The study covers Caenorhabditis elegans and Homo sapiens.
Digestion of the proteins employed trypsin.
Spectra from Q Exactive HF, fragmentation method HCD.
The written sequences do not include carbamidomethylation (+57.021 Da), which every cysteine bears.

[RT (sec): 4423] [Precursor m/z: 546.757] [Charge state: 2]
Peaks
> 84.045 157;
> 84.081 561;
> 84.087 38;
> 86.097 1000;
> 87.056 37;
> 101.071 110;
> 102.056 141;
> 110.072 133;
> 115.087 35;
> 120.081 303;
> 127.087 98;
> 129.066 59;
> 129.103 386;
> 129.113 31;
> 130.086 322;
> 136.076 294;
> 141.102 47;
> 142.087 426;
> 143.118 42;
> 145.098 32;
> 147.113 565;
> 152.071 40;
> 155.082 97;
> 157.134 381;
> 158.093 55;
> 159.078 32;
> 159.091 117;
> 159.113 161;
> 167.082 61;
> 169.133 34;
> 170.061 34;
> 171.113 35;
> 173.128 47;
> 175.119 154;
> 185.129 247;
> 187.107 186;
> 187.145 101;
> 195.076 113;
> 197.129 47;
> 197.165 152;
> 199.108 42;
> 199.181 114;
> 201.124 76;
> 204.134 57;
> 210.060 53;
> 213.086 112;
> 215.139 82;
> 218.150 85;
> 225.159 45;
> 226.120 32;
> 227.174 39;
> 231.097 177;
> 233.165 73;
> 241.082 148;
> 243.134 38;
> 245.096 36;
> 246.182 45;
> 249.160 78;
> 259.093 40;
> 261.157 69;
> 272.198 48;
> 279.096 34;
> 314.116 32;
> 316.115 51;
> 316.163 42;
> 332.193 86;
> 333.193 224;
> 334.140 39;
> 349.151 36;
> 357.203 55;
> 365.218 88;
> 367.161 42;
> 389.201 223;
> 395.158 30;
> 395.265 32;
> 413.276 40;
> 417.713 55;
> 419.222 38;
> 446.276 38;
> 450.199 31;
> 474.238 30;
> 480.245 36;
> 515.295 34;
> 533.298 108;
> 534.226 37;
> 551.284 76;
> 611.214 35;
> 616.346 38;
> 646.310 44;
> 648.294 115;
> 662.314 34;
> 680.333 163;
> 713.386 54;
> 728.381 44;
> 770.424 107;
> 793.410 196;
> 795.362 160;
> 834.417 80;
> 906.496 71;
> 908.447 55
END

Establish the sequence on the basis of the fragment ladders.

Neutral mass 1091.499 Da (precursor m/z 546.757, 2+).

y series (read from the C-terminus; start 19.018, water plus a proton):
y1 147.113: +128.095 = K
y2 333.193: +186.080 = W
y3 446.276: +113.083 = L/I
y5 680.333: +234.057 = a gap that fits M(+15.99) + S (order open)
y7 834.417: +154.084 = a gap that fits G + P (order open)
Gap between the last y ion and the whole peptide (MH+): 258.09 = perhaps E + E

b series | from N-terminus | start H+ (1.007):
b2 259.093: +258.086 = perhaps E + E
b3 316.115: +57.022 = G

Across the two ladders, b 316.115 to the complement of y 680.333: 97.07 = P

The steps fix <258.086>GP<234.057>LWK, where a mass stands for residues that they leave open. Read L as L or I.

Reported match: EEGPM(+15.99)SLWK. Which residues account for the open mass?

EE accounts for the 258.086 gap (calc. 258.085).
M(+15.99)S accounts for the 234.057 gap (calc. 234.067).
Whole peptide: calculated 1091.496 Da, measured 1091.499.

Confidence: firm
Assignments:
84.045 → immonium E-H2O
84.081 → immonium K-NH3
86.097 → immonium L/I
102.056 → a(1)+
129.103 → y(1)-H2O+
130.086 → y(1)-NH3+
147.113 → y(1)+
159.091 → immonium W
231.097 → a(2)+
241.082 → b(2)-H2O+
259.093 → b(2)+
316.115 → b(3)+
316.163 → y(2)-NH3+
333.193 → y(2)+
357.203 → y(6)-CH4SO++
389.201 → y(6)++
395.158 → b(4)-H2O+
417.713 → y(7)++
446.276 → y(3)+
515.295 → y(4)-H2O+
616.346 → y(5)-CH4SO+
680.333 → y(5)+
770.424 → y(7)-CH4SO+
834.417 → y(7)+
Probably mixed in: ALLFDNNTGK (2+, m/z 546.79): b(2)+ 185.129, y(2)+ 204.134, y(4)+ 419.222, y(6)+ 648.294, y(7)+ 795.362, y(8)+ 908.447